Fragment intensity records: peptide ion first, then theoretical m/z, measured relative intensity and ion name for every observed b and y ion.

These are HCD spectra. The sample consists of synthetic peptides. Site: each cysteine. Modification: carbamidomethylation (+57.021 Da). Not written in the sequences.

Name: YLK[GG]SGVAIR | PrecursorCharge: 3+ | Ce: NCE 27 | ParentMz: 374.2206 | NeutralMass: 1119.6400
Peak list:
175.119 <170> y1
180.124 <50> y3 2+
229.658 <20> y4 2+
260.150 <10> b3 2+
277.155 <110> b2
288.203 <230> y2
359.240 <999> y3
422.754 <120> y7 2+
458.309 <100> y4
479.296 <50> y8 2+
515.330 <260> y5
519.293 <30> b3
602.362 <400> y6
606.325 <30> b4
663.346 <50> b5
762.414 <20> b6
END

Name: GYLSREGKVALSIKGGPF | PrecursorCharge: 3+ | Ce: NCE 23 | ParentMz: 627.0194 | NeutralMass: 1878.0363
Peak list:
166.086 <839> y1
221.092 <210> b2
263.139 <280> y2
289.158 <30> b5 2+
334.176 <130> b3
377.182 <50> y4
409.742 <60> y8 2+
421.208 <40> b4
445.261 <20> y9 2+
446.238 <220> b8 2+
494.795 <110> y10 2+
495.772 <999> b9 2+
505.277 <160> y5
531.291 <679> b10 2+
577.309 <90> b5
587.353 <170> y12 2+
587.833 <749> b11 2+
618.361 <360> y6
631.349 <250> b12 2+
687.891 <90> b13 2+
705.393 <879> y7
763.373 <70> b7
773.441 <170> y15 2+
808.960 <170> b16 2+
818.477 <500> y8
829.983 <170> y16 2+
889.514 <509> y9
891.468 <260> b8
988.583 <110> y10
990.537 <70> b9
END

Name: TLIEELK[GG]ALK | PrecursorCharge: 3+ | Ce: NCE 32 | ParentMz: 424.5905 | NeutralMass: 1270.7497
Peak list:
147.113 <330> y1
215.139 <999> b2
260.197 <150> y2
328.223 <70> b3
331.234 <340> y3
343.732 <20> y5 2+
457.266 <60> b4
529.316 <50> y8 2+
573.372 <370> y4
586.308 <30> b5
686.456 <210> y5
699.392 <20> b6
815.499 <539> y6
944.541 <569> y7
END